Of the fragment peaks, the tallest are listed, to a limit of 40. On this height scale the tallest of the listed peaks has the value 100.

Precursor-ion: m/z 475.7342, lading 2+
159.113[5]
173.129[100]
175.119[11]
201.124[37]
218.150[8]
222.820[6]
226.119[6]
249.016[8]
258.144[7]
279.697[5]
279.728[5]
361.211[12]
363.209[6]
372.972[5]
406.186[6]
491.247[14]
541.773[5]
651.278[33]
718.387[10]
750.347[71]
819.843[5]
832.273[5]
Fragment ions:
173.129 → a2
201.124 → b2
218.150 → y2
491.247 → y5
651.278 → y6
750.347 → y7
Peptide: TVVC(+57.02)GSEAK
Estimated confidence: near certain
Runners-up: n/a
Calculated monoisotopic mass: 949.4539 Da
Error: -0.0 ppm
Backbone bonds with an ion: 4 of 8
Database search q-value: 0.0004
Neutral mass: 949.454 Da
Residues whose order the peaks leave open: T1-V2, G5-E7, A8-K9

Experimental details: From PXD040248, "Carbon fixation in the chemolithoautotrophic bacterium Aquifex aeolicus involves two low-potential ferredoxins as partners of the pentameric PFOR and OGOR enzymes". organism=Aquifex aeolicus. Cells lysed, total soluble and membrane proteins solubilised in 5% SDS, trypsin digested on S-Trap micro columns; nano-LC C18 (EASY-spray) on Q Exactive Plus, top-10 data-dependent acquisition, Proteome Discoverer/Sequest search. Experimental condition: strain: VF5; material: cells; medium: SME mineral medium with H2/CO2 and thiosulfate; time: late exponential phase; extract: soluble fraction. Peptides were generated by digestion with trypsin. Fragmentation type: HCD.